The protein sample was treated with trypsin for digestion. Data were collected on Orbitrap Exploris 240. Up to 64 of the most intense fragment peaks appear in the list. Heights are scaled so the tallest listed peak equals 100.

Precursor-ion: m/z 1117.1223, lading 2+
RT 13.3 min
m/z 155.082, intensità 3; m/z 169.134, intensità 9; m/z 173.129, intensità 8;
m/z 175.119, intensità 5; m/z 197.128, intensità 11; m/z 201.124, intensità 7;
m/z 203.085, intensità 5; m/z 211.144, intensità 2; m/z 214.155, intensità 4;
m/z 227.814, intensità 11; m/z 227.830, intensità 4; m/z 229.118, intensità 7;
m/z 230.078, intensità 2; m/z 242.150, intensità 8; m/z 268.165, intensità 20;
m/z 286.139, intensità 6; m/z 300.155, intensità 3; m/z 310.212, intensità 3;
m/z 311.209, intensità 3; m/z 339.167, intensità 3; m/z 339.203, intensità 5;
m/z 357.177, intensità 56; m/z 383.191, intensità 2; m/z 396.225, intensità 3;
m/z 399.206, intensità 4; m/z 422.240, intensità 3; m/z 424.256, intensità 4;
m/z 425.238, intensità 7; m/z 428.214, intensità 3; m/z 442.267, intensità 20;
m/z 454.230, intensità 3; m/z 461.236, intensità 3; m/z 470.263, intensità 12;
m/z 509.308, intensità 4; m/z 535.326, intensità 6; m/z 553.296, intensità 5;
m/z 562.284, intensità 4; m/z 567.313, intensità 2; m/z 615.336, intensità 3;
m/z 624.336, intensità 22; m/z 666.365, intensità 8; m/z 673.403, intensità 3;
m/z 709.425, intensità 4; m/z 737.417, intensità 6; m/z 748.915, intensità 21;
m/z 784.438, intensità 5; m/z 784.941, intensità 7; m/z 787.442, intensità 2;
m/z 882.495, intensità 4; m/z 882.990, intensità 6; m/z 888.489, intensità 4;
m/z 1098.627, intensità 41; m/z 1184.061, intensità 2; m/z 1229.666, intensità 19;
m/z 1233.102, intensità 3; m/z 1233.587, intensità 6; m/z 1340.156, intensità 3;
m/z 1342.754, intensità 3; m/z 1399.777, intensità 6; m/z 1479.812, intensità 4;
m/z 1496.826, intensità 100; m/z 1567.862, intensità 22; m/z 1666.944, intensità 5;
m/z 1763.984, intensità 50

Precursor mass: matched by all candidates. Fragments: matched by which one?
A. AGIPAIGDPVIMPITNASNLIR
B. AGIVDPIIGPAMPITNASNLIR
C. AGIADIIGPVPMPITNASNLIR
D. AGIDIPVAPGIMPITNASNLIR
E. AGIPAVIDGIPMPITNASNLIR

D (AGIDIPVAPGIMPITNASNLIR).

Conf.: high, 99%
Assigned peaks: 175.119 [y1], 673.403 [y6], 787.442 [y7], 888.489 [y8], 1098.627 [y10], 1229.666 [y11], 615.336 [y11(2+)], 1342.754 [y12], 1399.777 [y13], 1496.826 [y14], 748.915 [y14(2+)], 1567.862 [y15], 784.438 [y15(2+)], 1666.944 [y16], 1763.984 [y17], 882.495 [y17(2+)], 242.150 [b3], 357.177 [b4], 470.263 [b5], 567.313 [b6], 737.417 [b8], 1479.812 [y14-NH3], 339.167 [b4-H2O], 214.155 [a3], 442.267 [a5], 709.425 [a8], 155.082 [internal PG], 169.134 [internal PV-CO], 197.128 [internal PV], 201.124 [internal ID-CO], 211.144 [internal IP], 229.118 [internal ID], 268.165 [internal PVA], 286.139 [internal GID], 310.212 [internal IPV], 339.203 [internal APGI], 399.206 [internal PGIM], 422.240 [internal PVAPG], 425.238 [internal DIPV], 535.326 [internal PVAPGI], 784.941 [y15(2+) M+1], 882.990 [y17(2+) M+1]